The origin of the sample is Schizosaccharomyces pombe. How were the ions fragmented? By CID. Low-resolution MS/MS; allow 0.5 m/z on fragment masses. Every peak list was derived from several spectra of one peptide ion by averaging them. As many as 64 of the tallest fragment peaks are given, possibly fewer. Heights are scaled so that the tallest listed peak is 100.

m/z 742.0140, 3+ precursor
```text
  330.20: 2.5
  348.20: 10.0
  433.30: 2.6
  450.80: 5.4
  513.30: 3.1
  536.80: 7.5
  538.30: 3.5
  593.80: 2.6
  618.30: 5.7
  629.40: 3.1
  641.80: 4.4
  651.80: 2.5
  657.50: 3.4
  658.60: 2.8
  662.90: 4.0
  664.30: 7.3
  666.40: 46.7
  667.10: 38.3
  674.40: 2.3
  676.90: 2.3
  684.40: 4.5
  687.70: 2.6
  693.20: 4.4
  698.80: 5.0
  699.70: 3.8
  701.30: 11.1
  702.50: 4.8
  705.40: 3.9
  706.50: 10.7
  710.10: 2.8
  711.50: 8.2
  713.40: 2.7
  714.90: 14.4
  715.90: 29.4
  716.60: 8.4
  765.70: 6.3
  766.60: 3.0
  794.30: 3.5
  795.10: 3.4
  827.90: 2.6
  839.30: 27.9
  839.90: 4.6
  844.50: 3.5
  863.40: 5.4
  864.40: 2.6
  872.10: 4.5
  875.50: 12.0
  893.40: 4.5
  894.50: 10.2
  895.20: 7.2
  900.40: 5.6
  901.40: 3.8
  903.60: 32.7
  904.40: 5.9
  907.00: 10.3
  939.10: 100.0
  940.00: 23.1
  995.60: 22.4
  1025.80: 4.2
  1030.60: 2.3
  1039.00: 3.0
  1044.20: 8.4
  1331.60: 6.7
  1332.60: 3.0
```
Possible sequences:
1. M(ox)SIAEM(ox)VVPYGNPEHPHQR [almost certain, 99%]
Formula: C95H146N28O30S2
Calculated monoisotopic mass: 2223.0201 Da
Species: Schizosaccharomyces pombe
Stretches of unproven order: M6-V7, P9-N12, P16-R19
Peak labels: b(3)-H2O (330.20) | b(3) (348.20) | b(12)^2 (662.90) | y(11)^2 (666.40) | y(5) (674.40) | b(13)^2 (711.50) | y(12)^2 (715.90) | b(7) (794.30) | y(14)^2 (839.30) | b(15)^2 (844.50) | b(8)-H2O (875.50) | b(8) (893.40) | y(15)-H2O^2 (894.50) | y(7) (900.40) | y(7) M+1 (901.40) | y(15)^2 (903.60) | y(16)^2 (939.10) | y(17)^2 (995.60) | y(18)^2 (1039.00) | y(11) (1331.60) | y(11) M+1 (1332.60)